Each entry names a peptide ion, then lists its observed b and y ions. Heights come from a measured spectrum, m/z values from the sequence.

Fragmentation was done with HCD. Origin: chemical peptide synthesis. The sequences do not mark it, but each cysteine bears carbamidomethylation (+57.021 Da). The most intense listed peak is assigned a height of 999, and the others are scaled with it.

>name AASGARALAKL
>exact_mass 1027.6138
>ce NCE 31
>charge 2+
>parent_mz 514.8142
m/z;Intensity;Annotation
132.102;50;y1+
143.081;250;b2+
230.114;60;b3+
260.197;270;y2+
331.234;90;y3+
443.777;140;y9++
449.267;50;b10++
479.296;110;y10++
585.310;40;b7+
698.394;430;b8+
769.432;999;b9+
799.515;80;y8+
886.547;370;y9+
897.526;130;b10+
957.584;40;y10+
$$$$

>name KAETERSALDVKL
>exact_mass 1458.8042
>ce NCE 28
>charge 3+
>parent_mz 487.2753
m/z;Intensity;Annotation
132.102;100;y1+
200.139;20;b2+
260.197;120;y2+
358.190;10;b6++
359.265;260;y3+
437.225;20;b8++
493.767;20;b9++
515.798;10;y9++
551.280;999;b10++
566.322;30;y10++
600.815;380;b11++
630.843;90;y11++
664.862;100;b12++
666.362;230;y12++
1101.553;40;b10+
1200.622;10;b11+
$$$$

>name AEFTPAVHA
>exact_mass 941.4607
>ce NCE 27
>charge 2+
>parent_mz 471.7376
m/z;Intensity;Annotation
201.087;689;b2+
227.114;360;y2+
247.640;150;y5++
298.164;20;y6++
326.182;80;y3+
348.155;130;b3+
371.698;20;y7++
397.219;40;y4+
427.214;20;b8++
449.203;60;b4+
494.272;999;y5+
595.320;320;y6+
742.388;639;y7+
853.420;30;b8+
$$$$

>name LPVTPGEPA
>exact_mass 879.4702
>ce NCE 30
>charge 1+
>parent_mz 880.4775
m/z;Intensity;Annotation
187.108;460;y2+
211.144;110;b2+
310.213;90;b3+
316.150;30;y3+
373.172;250;y4+
411.260;350;b4+
470.225;999;y5+
565.334;40;b6+
571.272;230;y6+
694.377;410;b7+
767.393;60;y8+
$$$$

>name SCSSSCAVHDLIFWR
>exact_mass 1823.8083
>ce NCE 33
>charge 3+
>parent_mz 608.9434
m/z;Intensity;Annotation
175.119;210;y1+
248.070;629;b2+
335.102;80;b3+
361.198;120;y2+
422.134;30;b4+
493.764;320;y7++
508.267;350;y3+
543.298;90;y8++
578.817;100;y9++
621.351;180;y4+
658.832;170;y10++
702.348;300;y11++
734.435;320;y5+
745.864;390;y12++
789.380;999;y13++
849.462;440;y6+
869.395;20;y14++
986.521;709;y7+
1085.589;210;y8+
1156.626;120;y9+
1316.657;30;y10+
$$$$

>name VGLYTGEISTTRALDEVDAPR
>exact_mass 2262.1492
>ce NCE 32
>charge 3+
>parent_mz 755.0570
m/z;Intensity;Annotation
157.097;120;b2+
175.119;100;y1+
270.181;270;b3+
272.172;70;y2+
343.209;649;y3+
433.245;10;b4+
458.236;40;y4+
557.304;70;y5+
571.302;10;y10++
621.826;30;y11++
672.349;70;y12++
686.347;250;y6+
715.865;260;y13++
772.407;260;y14++
801.374;50;y7+
836.929;110;y15++
865.439;769;y16++
914.458;30;y8+
915.963;999;y17++
985.495;40;y9+
997.495;619;y18++
1045.026;10;b20++
1054.037;70;y19++
1082.548;230;y20++
$$$$

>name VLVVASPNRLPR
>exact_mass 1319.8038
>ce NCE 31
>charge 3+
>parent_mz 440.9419
m/z;Intensity;Annotation
175.119;30;y1+
213.160;180;b2+
272.172;10;y2+
312.228;20;b3+
376.730;20;y6++
420.246;30;y7++
455.764;200;y8++
505.299;450;y9++
554.833;999;y10++
611.375;170;y11++
$$$$

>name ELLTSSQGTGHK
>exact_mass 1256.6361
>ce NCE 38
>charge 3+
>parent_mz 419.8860
m/z;Intensity;Annotation
147.113;270;y1+
243.134;150;b2+
284.172;330;y2+
341.193;330;y3+
357.680;150;y7++
401.196;150;y8++
442.241;150;y4+
451.720;40;y9++
499.262;999;y5+
627.321;160;y6+
714.353;480;y7+
801.385;390;y8+
902.433;100;y9+
$$$$

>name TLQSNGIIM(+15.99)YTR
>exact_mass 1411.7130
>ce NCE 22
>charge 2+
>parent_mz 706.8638
m/z;Intensity;Annotation
175.119;120;y1+
215.139;320;b2+
276.167;120;y2+
343.198;280;b3+
430.230;120;b4+
439.230;200;y3+
544.273;80;b5+
586.265;320;y4+
599.798;999;y10++
656.340;80;y11++
699.349;599;y5+
714.378;120;b7+
812.433;80;y6+
827.462;80;b8+
869.455;360;y7+
983.498;240;y8+
1070.530;639;y9+
1198.589;280;y10+
$$$$

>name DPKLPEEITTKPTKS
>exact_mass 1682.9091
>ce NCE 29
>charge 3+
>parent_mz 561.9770
m/z;Intensity;Annotation
106.050;111;y1+
213.087;55;b2+
234.145;83;y2+
331.198;55;y6++
340.684;28;b6++
341.182;111;b3+
381.721;166;y7++
405.206;139;b7++
432.245;361;y4+
438.263;139;y8++
454.266;277;b4+
502.785;55;y9++
512.271;55;b9++
560.340;111;y5+
615.832;999;y11++
661.388;194;y6+
672.374;582;y12++
680.361;111;b6+
736.422;166;y13++
762.436;527;y7+
809.404;361;b7+
875.520;83;y8+
922.488;83;b8+
1004.562;55;y9+
$$$$

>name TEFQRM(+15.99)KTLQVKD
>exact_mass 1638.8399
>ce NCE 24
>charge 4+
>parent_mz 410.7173
m/z;Intensity;Annotation
134.045;70;y1+
231.098;150;b2+
262.140;60;y2+
361.208;40;y3+
378.882;10;y9+++
421.568;50;y10+++
470.590;999;y11+++
489.267;30;y4+
513.605;490;y12+++
567.819;10;y9++
602.351;30;y5+
631.848;20;y10++
640.327;10;b10++
703.398;30;y6+
$$$$

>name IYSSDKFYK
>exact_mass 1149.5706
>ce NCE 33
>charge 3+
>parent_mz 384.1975
m/z;Intensity;Annotation
147.113;999;y1+
277.155;30;b2+
293.173;30;y4++
310.176;370;y2+
350.687;30;y5++
394.203;150;y6++
437.719;300;y7++
457.245;350;y3+
519.251;60;y8++
585.340;200;y4+
700.366;140;y5+
787.398;260;y6+
874.430;330;y7+
$$$$